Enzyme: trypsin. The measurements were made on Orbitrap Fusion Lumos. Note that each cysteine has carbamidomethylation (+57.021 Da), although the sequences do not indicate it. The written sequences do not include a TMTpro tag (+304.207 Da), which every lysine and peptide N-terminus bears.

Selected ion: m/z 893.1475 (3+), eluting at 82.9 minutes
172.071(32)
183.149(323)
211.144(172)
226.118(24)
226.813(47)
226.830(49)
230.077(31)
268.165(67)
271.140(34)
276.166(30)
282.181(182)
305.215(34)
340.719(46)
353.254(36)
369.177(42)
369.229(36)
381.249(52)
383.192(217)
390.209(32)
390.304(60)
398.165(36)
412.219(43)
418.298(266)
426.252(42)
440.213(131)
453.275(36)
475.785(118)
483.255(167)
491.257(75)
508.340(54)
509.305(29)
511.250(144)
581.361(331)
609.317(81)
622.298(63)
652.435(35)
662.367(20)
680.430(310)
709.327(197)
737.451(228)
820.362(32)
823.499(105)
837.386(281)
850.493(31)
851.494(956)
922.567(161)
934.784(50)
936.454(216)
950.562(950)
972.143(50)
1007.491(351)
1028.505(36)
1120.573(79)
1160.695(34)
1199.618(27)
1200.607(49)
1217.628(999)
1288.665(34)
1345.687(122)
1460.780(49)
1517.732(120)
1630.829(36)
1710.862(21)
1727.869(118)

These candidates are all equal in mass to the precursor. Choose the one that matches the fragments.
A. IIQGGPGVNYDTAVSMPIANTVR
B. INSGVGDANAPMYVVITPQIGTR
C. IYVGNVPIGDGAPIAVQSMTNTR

IYVGNVPIGDGAPIAVQSMTNTR, labeled C.

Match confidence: very strong
Peak labels: 1217.628 -> y11 | 851.494 -> b5 | 950.562 -> b6 | 1007.491 -> y9 | 581.361 -> b2 | 183.149 -> int PI-CO | 680.430 -> b3 | 837.386 -> y7 | 418.298 -> b1 | 737.451 -> b4 | 383.192 -> int PIGD | 936.454 -> y8 | 709.327 -> y6 | 282.181 -> int API | 211.144 -> int PI | 922.567 -> a6 | 511.250 -> int PIGDGA | 440.213 -> int PIGDG | 1345.687 -> y13 | 1517.732 -> y15 | 1727.869 -> y17 | 823.499 -> a5 | 609.317 -> y11²⁺ | 1120.573 -> y10 | 491.257 -> y4 | 268.165 -> int PIG | 622.298 -> y5 | 390.304 -> a1 | 381.249 -> int PIAV | 1200.607 -> y11-NH3 | 1630.829 -> y16 | 652.435 -> a3 | 305.215 -> cleaved tag | 1160.695 -> b8 | 1288.665 -> y12 | 271.140 -> int VGN | 390.209 -> y3 | 172.071 -> int GN | 820.362 -> y7-NH3 | 230.077 -> int GDG | 276.166 -> y2 | 509.305 -> int PIAVQ | 1199.618 -> y11-H2O | 226.118 -> int GAP